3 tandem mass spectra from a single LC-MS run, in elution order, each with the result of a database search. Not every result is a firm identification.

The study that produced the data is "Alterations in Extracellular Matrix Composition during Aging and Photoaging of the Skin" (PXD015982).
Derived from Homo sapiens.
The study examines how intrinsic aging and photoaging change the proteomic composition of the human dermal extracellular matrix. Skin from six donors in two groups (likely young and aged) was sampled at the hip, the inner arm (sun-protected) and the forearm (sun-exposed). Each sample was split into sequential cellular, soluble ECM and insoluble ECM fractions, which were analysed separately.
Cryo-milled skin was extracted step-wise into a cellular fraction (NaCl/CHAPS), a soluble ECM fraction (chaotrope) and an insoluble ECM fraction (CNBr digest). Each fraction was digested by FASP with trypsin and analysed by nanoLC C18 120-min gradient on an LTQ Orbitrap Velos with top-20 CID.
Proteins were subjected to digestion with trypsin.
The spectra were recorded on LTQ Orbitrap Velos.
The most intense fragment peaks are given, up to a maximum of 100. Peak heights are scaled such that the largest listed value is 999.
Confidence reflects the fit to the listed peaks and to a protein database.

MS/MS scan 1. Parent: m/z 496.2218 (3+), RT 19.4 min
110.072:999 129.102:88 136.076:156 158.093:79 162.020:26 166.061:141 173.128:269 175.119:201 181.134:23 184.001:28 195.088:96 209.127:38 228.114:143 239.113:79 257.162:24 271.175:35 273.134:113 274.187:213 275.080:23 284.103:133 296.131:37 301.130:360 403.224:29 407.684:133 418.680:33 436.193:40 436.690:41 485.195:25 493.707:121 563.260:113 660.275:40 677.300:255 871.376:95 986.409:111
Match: unassigned

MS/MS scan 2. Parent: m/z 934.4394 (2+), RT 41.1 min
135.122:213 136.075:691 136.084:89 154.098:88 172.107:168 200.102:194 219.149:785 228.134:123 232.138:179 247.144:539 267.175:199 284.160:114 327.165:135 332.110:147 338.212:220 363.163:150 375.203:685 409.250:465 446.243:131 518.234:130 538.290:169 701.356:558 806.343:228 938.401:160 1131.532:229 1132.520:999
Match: not identified

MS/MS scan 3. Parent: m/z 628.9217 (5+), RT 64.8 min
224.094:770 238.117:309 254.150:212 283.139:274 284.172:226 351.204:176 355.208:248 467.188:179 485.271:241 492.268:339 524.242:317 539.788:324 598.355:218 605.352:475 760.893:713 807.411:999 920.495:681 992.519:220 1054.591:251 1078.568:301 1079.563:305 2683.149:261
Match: KVADALTNAVAHVDDM[Oxidation]PNALSALSDLHAHK (confidence 90%)
Formula: C134H218N40O45S
Source protein: Hemoglobin subunit alpha (HBA1, P69905)
Peak identities:
  283.139 PNA internal
  284.172 y2
  355.208 y3
  467.188 HVDD internal
  485.271 b5
  492.268 y4
  539.788 y10(2+)
  598.355 b6
  605.352 y5
  760.893 b15(2+)
  807.411 y7
  920.495 y8
  1054.591 b11
  1078.568 y10
  1079.563 y10 iso1